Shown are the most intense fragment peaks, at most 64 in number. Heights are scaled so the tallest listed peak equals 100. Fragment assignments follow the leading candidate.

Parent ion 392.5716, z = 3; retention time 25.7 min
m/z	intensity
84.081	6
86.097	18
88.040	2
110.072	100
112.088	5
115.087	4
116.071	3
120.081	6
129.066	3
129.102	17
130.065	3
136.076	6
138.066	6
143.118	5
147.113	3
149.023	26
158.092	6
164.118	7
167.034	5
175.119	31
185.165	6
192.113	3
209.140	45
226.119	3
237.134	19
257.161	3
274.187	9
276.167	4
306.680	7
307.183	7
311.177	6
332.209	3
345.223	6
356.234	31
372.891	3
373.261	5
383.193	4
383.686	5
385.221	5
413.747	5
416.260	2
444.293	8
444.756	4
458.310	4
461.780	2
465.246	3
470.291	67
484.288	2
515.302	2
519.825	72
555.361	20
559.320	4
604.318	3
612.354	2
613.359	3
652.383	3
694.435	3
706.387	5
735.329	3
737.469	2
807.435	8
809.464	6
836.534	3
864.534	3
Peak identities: 175.12 y1; 345.22 y3; 458.31 y4; 555.36 y5; 356.23 y6^2; 413.75 y7^2; 276.17 y7^3; 470.29 y8^2; 519.83 y9^2; 237.13 b2; 465.25 b4; 311.18 b5^2; 444.76 b8^2; 158.09 y1-NH3; 694.44 y6-NH3; 809.46 y7-NH3; 461.78 y8-NH3^2; 332.21 b3-H2O; 604.32 b5-NH3; 209.14 a2; 385.22 int. LDR; 484.29 int. VLDR; 86.10 L/I immonium; 88.04 D immonium; 110.07 H immonium; 112.09 R-NH3 immonium
Interpretation: HVLDRPLGIR
Match confidence: confident, 99%
Competing matches: none close
Mods: none
Elemental formula: C52H90N18O13
Monoisotopic mass: 1174.6935 Da
Bond coverage: 9 of 9
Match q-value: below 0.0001
Taxon: Frankia alni
Stretches of unproven order: none
Probably co-isolated: AGDKTFDAVVR/3 at m/z 393.54, with 129.07 b2; 274.19 y2; 444.29 y4; 559.32 y5; 706.39 y6; 735.33 b7; 807.44 y7

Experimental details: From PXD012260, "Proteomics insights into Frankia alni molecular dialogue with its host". Sample species: Frankia alni ACN14a. Conditions of this sample: strain: ACN14a. Enzyme used for proteolysis: trypsin. The mass spectrometer was Q Exactive.